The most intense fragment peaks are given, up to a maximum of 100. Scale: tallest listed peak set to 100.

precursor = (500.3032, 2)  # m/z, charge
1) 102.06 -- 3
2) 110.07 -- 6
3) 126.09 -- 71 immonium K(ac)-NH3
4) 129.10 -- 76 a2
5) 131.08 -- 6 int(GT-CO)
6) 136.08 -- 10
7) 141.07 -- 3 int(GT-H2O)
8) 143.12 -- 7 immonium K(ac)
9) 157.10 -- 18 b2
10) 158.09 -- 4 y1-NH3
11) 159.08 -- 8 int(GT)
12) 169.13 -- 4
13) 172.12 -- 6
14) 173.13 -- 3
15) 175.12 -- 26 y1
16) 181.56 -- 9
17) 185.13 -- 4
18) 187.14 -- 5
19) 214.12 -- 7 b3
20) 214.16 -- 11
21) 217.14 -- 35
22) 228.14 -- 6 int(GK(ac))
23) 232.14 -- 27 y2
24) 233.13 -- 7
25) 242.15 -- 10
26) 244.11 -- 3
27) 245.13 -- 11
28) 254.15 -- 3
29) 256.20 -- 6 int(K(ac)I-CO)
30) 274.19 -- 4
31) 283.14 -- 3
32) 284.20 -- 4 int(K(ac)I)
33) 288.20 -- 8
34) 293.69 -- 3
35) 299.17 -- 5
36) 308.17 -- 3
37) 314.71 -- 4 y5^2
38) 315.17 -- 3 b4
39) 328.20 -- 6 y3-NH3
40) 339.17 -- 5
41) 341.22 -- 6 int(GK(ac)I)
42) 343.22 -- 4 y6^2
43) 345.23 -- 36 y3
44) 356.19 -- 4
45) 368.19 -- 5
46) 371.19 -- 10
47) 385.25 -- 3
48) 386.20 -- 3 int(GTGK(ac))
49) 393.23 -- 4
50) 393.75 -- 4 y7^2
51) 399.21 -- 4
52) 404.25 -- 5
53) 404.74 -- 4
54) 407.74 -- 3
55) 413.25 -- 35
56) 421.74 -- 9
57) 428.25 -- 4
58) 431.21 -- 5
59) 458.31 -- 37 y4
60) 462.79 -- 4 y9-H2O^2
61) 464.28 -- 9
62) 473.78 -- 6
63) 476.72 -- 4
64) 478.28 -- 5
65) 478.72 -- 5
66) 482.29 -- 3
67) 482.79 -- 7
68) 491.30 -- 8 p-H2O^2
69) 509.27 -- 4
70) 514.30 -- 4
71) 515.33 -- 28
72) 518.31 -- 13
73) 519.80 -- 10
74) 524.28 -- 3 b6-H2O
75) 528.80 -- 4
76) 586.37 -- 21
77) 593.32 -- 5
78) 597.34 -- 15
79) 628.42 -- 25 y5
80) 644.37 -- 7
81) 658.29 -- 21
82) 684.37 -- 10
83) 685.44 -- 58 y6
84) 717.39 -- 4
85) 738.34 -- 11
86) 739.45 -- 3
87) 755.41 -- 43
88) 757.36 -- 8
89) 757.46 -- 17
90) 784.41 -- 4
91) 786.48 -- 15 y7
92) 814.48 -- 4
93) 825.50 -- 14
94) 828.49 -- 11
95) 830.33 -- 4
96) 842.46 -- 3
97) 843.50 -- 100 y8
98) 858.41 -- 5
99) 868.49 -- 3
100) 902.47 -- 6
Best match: GVGTGK(ac)IIGR (high, 99%)
Modified residues: acetylation on K6; Calculated monoisotopic mass: 998.5873 Da; Share of listed intensity explained: 50%; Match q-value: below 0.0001; Protein match: DNA damage-inducible protein 1 (DDI1, P40087); Protein positions: 252-261; Protein's organism: Saccharomyces cerevisiae; Measured neutral mass: 998.592 Da; Order not shown by the fragments: G1-V2

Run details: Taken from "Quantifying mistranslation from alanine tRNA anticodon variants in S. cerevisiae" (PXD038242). Organism(s): Saccharomyces cerevisiae. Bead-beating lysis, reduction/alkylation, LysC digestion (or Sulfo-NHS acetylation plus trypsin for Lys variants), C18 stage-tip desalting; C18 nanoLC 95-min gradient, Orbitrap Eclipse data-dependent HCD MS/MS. Recorded for this sample: material: cells; medium: medium lacking leucine and uracil. Protease used: trypsin. Measured on Orbitrap Eclipse (HCD).